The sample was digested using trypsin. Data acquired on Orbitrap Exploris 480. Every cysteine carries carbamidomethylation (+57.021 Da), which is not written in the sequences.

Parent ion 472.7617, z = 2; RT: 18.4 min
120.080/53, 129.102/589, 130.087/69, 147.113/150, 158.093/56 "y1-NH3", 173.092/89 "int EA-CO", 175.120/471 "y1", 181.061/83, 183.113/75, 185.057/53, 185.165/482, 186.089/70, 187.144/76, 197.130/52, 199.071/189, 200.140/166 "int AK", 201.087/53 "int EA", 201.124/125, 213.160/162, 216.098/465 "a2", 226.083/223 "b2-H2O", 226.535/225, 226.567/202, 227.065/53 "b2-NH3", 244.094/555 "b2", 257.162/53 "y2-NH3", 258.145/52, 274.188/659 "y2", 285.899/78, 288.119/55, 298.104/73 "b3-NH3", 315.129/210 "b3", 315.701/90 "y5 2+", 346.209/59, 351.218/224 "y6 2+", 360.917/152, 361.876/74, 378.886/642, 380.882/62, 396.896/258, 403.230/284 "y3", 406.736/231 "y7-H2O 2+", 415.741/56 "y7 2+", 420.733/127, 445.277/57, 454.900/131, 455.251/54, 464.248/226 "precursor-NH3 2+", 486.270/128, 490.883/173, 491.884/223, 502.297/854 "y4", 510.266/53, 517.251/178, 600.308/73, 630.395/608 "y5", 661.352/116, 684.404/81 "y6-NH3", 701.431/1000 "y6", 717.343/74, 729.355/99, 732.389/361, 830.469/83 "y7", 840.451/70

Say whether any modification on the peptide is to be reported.
Modifications to report: none.

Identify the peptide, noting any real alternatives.
- NEAKVEVR (very high, 99%)

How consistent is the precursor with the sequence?
The calculated m/z equals 472.7616; accordingly, the error equals +0.2 ppm.

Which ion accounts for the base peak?
At m/z 701.431 the ion is y6, which denotes the last 6 residues (AKVEVR), charge 1+.